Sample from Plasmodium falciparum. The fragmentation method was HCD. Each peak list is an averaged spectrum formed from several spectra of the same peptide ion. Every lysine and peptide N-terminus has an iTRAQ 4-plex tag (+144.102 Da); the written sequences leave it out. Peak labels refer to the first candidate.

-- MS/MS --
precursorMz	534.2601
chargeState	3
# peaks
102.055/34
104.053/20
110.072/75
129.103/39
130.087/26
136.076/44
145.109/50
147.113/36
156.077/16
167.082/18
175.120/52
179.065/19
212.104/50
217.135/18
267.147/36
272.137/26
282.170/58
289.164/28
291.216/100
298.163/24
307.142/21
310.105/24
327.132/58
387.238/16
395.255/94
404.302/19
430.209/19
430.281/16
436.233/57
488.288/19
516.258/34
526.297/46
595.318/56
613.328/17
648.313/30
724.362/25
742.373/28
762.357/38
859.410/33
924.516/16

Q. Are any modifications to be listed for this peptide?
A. None.

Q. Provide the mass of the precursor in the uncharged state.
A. 1599.758 Da [(m/z − 1.00728) × 3].

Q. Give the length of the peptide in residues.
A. 12 residues in total.

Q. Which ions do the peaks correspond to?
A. 102.055 [imm(E)]; 104.053 [imm(M)]; 110.072 [imm(H)]; 145.109 [cleaved tag]; 175.120 [y1]; 212.104 [internal-PN]; 267.147 [y4++]; 272.137 [y2-NH3]; 282.170 [b1]; 289.164 [y2]; 298.163 [b4-H2O++]; 327.132 [internal-PND]; 395.255 [b2]; 430.209 [y7++]; 436.233 [y3]; 516.258 [y4-NH3]; 526.297 [b3]; 595.318 [b4-H2O]; 613.328 [b4]; 648.313 [y5]; 724.362 [b5-H2O]; 742.373 [b5]; 762.357 [y6]; 859.410 [y7]

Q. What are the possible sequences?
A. HLMSEPNDPFNR (prob. 99%)

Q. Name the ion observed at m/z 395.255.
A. m/z 395.255 is identified as b2, representing the first 2 residues (HL), charge 1+.

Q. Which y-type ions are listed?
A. y1, y2, y3, y4, y5, y6 and y7.

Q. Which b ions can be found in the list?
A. b1, b2, b3, b4 and b5.